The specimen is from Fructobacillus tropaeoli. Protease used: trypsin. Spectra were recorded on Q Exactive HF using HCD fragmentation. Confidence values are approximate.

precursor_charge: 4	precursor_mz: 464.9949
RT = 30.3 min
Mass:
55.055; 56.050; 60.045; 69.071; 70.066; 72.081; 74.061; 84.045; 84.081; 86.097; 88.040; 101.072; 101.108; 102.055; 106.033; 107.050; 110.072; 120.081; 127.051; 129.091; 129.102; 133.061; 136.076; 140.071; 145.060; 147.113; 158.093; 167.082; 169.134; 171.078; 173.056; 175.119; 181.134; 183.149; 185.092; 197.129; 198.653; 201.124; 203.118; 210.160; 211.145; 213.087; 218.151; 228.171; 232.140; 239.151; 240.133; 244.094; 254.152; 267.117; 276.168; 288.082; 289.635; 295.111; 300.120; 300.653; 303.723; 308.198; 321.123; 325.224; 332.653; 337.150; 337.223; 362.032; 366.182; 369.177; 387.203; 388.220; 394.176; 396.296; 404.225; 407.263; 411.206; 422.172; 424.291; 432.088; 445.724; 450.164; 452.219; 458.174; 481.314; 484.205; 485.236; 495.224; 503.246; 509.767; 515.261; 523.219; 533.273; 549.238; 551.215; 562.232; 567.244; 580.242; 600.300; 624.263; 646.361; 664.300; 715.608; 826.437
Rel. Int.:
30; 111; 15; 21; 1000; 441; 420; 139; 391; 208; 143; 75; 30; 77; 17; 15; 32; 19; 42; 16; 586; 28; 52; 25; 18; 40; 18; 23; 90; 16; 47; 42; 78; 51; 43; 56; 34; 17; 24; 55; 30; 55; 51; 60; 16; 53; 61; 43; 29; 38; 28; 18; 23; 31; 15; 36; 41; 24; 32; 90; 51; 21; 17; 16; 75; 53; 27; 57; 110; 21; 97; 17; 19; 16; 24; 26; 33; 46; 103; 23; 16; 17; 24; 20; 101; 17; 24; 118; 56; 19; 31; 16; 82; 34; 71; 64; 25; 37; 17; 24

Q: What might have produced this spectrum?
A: KVPVGDDQKPM(ox)IEQTR
Confidence: very strong

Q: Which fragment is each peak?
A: {"y1": 175.119, "y2": 276.168, "y3": 404.225, "y4": 533.273, "y7^2": 445.724, "y8^2": 509.767, "b2": 228.171, "b3": 325.224, "b4": 424.291, "b5": 481.314, "y1-NH3": 158.093, "y3-NH3": 387.203, "y4-H2O": 515.261, "b2-H2O": 210.160, "b2-NH3": 211.145, "b3-NH3": 308.198, "b4-NH3": 407.263, "a1": 101.108, "a4": 396.296, "int(PVG)": 254.152, "int(GDD)": 288.082, "int(PVGD)": 369.177, "int(PVGDD)": 484.205, "immonium P": 70.066, "immonium V": 72.081, "immonium T": 74.061, "immonium E-H2O": 84.045, "immonium K-NH3": 84.081, "immonium L/I": 86.097, "immonium D": 88.040, "immonium Q": 101.072, "immonium E": 102.055}

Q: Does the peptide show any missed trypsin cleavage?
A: Total missed: 1 (after K1).

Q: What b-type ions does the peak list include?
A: b2, b3, b4 and b5.